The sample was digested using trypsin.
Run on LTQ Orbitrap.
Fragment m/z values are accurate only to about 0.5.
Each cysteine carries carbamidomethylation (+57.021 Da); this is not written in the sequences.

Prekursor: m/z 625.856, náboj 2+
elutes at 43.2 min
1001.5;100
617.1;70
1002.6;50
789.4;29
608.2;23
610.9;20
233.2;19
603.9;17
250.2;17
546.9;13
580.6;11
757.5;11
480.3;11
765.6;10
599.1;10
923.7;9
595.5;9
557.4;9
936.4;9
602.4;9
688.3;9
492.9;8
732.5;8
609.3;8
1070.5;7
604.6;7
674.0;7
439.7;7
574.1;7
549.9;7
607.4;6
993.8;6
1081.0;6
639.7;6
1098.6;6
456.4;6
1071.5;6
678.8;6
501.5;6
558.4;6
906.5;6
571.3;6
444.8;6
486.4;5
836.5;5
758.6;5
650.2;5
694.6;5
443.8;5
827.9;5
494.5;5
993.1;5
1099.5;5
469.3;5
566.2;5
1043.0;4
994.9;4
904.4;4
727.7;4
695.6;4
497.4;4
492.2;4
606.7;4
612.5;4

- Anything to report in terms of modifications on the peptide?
  Yes. Modification entry: a heavy SILAC label on R2 and a heavy SILAC label on R11.

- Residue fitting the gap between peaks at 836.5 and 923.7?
  The residue mass of serine (S) is 87.0, which matches the gap of 87.2.

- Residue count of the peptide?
  The peptide has 11 residues.

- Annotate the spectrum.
  486.4 [y4], 557.4 [y5], 757.5 [y7], 904.4 [y8], 1001.5 [y9], 501.5 [y9^2+], 250.2 [b2], 494.5 [b4], 595.5 [b5], 694.6 [b6], 765.6 [b7], 836.5 [b8], 923.7 [b9], 469.3 [y4-NH3], 233.2 [b2-NH3], 906.5 [b9-NH3], 617.1 [precursor-H2O^2+], 758.6 [y7 isotope], 1002.6 [y9 isotope]

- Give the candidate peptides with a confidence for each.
  SR(+6)PFTVAASFR(+6), 99%

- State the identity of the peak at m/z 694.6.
  m/z 694.6 = b6; the first 6 residues (SRPFTV), charge 1+.

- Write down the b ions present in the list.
  b2, b4, b5, b6, b7, b8 and b9.